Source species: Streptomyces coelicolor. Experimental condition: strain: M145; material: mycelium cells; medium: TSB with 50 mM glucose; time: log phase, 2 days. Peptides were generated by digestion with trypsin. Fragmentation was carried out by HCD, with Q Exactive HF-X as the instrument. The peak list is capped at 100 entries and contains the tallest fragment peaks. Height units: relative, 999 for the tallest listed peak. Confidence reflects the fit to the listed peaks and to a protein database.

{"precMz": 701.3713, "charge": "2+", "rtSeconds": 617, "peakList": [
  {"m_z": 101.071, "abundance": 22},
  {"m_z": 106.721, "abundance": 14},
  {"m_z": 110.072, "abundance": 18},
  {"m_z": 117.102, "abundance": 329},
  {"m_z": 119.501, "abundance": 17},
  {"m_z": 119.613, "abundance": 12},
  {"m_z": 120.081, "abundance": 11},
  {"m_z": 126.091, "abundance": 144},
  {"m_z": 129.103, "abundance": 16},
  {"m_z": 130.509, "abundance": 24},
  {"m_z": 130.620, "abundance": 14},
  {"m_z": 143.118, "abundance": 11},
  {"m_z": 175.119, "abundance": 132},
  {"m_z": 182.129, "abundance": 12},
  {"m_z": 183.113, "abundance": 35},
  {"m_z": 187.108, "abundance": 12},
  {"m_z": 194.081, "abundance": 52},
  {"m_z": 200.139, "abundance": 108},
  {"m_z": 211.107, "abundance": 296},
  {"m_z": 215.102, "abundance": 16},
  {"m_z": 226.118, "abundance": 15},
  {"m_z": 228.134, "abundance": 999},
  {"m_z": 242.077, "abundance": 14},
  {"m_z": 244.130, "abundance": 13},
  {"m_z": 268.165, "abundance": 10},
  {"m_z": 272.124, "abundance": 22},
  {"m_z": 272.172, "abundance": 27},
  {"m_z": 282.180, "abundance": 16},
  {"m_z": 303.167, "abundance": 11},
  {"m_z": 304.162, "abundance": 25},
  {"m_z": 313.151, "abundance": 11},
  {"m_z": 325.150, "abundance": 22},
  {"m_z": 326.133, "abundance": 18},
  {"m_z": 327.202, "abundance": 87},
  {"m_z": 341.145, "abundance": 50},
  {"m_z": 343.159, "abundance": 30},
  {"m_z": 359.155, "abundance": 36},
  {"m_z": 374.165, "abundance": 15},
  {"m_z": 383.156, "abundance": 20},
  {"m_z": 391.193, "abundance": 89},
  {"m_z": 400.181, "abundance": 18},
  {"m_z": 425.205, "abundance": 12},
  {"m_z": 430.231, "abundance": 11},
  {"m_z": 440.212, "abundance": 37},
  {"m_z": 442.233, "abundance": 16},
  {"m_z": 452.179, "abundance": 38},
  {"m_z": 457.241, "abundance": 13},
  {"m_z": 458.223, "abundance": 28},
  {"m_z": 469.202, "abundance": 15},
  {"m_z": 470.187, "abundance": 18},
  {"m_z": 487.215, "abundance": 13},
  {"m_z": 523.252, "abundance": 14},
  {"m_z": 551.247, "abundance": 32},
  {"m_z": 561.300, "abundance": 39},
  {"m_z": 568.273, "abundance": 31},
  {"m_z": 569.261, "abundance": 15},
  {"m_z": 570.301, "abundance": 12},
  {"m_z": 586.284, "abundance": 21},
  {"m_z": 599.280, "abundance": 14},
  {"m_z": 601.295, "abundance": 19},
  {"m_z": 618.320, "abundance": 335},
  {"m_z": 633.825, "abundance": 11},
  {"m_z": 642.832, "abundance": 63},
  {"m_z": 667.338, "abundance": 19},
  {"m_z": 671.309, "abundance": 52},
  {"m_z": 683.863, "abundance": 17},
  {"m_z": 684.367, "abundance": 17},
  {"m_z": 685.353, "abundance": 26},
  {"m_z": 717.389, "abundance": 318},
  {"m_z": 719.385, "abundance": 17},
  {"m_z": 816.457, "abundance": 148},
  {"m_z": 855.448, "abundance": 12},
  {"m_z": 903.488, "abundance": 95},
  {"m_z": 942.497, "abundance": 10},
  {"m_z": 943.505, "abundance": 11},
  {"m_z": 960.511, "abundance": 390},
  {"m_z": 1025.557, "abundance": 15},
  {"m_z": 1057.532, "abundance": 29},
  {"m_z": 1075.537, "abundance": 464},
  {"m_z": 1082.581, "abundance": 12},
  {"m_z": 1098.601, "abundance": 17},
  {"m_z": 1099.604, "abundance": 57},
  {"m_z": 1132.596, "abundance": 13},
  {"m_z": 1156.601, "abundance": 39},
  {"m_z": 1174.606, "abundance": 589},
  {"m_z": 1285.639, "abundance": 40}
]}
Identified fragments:
- y1 +R, 175.119
- y2 +E, 304.162
- y3 +S, 391.193
- y4 +K[Acetyl], 561.300
- y5 +G, 618.320
- y6 +V, 717.389
- y7 +V, 816.457
- y8 +S, 903.488
- y9 +G, 960.511
- y10 +D, 1075.537
- y11 +V, 1174.606
- b2 +VQ, 228.134
- b3 +V, 327.202
- b4 +D, 442.233
- b6 +GS, 586.284
- b7 +V, 685.353
- y3-NH3, 374.165
- y5-NH3, 601.295
- y9-H2O, 942.497
- y10-H2O, 1057.532
- y11-H2O, 1156.601
- y12-NH3, 1285.639
- y12-H2O^2+, 642.832
- b2-NH3, 211.107
- b4-NH3, 425.205
- b6-H2O, 568.273
- b6-NH3, 569.261
- b7-H2O, 667.338
- a2, 200.139
- int. SV, 187.108
- int. VD, 215.102
- int. GSV-H2O, 226.118
- int. GSV, 244.130
- int. VDG, 272.124
- int. QVD, 343.159
- int. VDGS, 359.155
- int. QVDG, 400.181
- imm Q, 101.071
- imm K(ac)-NH3, 126.091
- imm K(ac), 143.118
- y9-H2O isotope, 943.505
Candidates, best first:
#1 VQVDGSVVGK[Acetyl]SER (99%)
Precursor mass error: +1.5 ppm; Share of listed intensity explained: 80%; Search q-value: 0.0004; Species: Streptomyces coelicolor; Observed mass: 1400.728 Da; Residues whose order the peaks leave open: V1-Q2